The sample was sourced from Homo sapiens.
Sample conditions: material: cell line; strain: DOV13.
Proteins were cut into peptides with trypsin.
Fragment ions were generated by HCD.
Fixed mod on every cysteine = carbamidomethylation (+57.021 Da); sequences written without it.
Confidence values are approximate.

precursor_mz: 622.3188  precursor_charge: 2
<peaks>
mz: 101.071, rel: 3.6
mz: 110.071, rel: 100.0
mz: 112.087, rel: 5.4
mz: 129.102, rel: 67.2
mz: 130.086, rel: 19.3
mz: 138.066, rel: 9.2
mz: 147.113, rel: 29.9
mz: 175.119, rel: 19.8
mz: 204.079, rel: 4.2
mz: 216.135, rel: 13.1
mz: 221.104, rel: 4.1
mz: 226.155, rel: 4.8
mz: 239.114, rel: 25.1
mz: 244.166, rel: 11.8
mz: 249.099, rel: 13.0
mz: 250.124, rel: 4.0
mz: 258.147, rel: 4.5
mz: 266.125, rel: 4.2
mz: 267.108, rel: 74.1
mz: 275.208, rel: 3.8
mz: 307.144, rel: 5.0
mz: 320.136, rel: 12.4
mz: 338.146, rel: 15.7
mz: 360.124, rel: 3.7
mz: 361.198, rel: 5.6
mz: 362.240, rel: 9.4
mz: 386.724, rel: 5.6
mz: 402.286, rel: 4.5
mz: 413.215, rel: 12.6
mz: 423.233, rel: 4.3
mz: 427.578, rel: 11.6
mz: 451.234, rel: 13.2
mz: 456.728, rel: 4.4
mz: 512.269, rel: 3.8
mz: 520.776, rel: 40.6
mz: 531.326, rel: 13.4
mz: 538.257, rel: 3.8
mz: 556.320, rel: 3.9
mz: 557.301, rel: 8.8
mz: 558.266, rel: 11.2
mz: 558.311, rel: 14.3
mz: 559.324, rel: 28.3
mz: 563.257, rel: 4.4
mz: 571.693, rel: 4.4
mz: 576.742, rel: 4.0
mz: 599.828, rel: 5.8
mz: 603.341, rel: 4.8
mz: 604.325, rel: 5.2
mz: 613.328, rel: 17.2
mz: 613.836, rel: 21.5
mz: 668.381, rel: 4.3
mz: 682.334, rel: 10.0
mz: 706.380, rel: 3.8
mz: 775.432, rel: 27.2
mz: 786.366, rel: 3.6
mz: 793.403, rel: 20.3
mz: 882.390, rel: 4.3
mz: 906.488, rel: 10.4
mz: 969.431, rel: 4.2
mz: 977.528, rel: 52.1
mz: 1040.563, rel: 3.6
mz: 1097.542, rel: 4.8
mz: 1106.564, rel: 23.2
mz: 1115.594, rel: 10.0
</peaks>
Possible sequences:
* HEAISSQESKK (99%)
PTMs: none
Calculated mass: 1242.6204 Da
Mass error: +2.1 ppm
Explained intensity: 58%
Source protein: Leucine-rich repeat-containing protein 42 (LRRC42, Q9Y546)
Identified fragments: imm. Q = 101.071 | imm. H = 110.071 | y1-H2O = 129.102 | y1-NH3 = 130.086 | y1 = 147.113 | internal SK = 216.135 | a2 = 239.114 | b2-H2O = 249.099 | b2 = 267.108 | y2 = 275.208 | b3-H2O = 320.136 | b3 = 338.146 | y3 = 362.240 | a4 = 423.233 | b4 = 451.234 | b5 = 538.257 | y6 = 706.380 | y7 = 793.403 | b8 = 882.390 | y8 = 906.488 | b9 = 969.431 | y9 = 977.528 | y10 = 1106.564